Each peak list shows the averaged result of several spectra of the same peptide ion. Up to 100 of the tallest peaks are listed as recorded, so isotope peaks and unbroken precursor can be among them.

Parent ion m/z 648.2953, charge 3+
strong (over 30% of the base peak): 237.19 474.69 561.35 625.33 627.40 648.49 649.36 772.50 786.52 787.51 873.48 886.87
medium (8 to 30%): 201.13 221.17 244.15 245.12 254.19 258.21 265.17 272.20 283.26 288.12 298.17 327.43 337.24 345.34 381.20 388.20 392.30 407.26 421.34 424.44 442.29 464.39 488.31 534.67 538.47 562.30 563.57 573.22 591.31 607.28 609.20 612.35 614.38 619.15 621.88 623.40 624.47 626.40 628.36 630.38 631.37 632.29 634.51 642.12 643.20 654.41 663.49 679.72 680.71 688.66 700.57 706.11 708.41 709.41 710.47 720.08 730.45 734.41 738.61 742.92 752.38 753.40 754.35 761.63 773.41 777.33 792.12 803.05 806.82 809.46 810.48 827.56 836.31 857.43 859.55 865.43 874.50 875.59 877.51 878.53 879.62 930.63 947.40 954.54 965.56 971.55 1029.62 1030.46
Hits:
1) TYC(cam)TTTWGVTFPM(ox)FSK (0.99)
Chemical formula: C89H127N19O26S2
Monoisotopic mass: 1941.8641 Da
Intensity explained: 23%
Bond coverage: 9 of 15
Protein match: Thioredoxin/glutathione peroxidase BtuE (btuE, P06610)
Protein positions: 81-96
Protein's organism: Escherichia coli
Peak assignments: a2 at 237.19; b2 at 265.17; y3 at 381.20; y5 at 625.33; y5 isotope at 626.40; b5 at 627.40; b5 isotope at 628.36; b12^2+ at 708.41; y6 at 772.50; y6 isotope at 773.41; y7 at 873.48; y7 isotope at 874.50; b8 at 971.55; y9 at 1029.62

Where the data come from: The material is from Escherichia coli. Frag. method: HCD. Fragment m/z values are accurate only to about 0.5.